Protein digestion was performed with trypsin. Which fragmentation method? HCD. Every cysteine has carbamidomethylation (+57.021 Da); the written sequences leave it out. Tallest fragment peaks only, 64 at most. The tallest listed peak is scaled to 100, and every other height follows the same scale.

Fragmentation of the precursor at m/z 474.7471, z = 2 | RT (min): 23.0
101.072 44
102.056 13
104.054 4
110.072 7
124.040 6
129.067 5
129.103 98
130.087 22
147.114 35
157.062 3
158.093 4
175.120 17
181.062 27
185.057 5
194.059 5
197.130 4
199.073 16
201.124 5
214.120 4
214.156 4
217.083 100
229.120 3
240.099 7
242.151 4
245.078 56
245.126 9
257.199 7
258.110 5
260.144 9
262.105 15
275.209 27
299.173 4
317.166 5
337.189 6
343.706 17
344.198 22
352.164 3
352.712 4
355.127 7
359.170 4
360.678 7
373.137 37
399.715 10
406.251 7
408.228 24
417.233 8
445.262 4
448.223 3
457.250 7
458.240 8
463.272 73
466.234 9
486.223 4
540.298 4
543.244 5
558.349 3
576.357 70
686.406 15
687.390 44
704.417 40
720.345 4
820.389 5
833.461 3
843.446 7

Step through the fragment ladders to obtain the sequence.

Precursor m/z 474.7471, charge 2+, neutral mass 947.480 Da.

y ladder as read from the C-terminus, with water plus a proton (19.018) as the base:
y1 147.114: +128.096 = K
y2 275.209: +128.095 = K
y3 406.251: +131.042 = M
y4 463.272: +57.021 = G
y5 576.357: +113.085 = L/I
y6 704.417: +128.060 = Q
y7 833.461: +129.044 = E
From the last y ion to the whole peptide (MH+): 115.03 = D

b fragments, read from the N-terminus, starting with one proton (1.007):
b2 245.078: +244.071 = a gap consistent with D + E, or M(+15.99) + P
b3 373.137: +128.059 = Q
b4 486.223: +113.086 = L/I
b5 543.244: +57.021 = G
Interval from the last b ion to the full peptide (MH+ less H2O): 387.23 = a gap (residues unknown)

Matched peptide: DEQLGMKK. Calculated mass: 947.475 Da. Note that the steps do not separate L from I.

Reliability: confident, 99%
Fragment assignments:
  147.114 y1+
  275.209 y2+
  406.251 y3+
  463.272 y4+
  576.357 y5+
  704.417 y6+
  352.712 y6++
  833.461 y7+
  417.233 y7++
  245.078 b2+
  373.137 b3+
  486.223 b4+
  543.244 b5+
  129.103 y1-H2O+
  130.087 y1-NH3+
  257.199 y2-H2O+
  445.262 y4-H2O+
  687.390 y6-NH3+
  344.198 y6-NH3++
  408.228 y7-H2O++
  355.127 b3-H2O+
  217.083 a2+
  466.234 prec-NH3++
  214.156 QL-CO internal
  240.099 EQ-H2O internal
  242.151 QL internal
  258.110 EQ internal
  260.144 MK internal
  299.173 QLG internal
  317.166 GMK internal
  101.072 imm. Q
  102.056 imm. E
  104.054 imm. M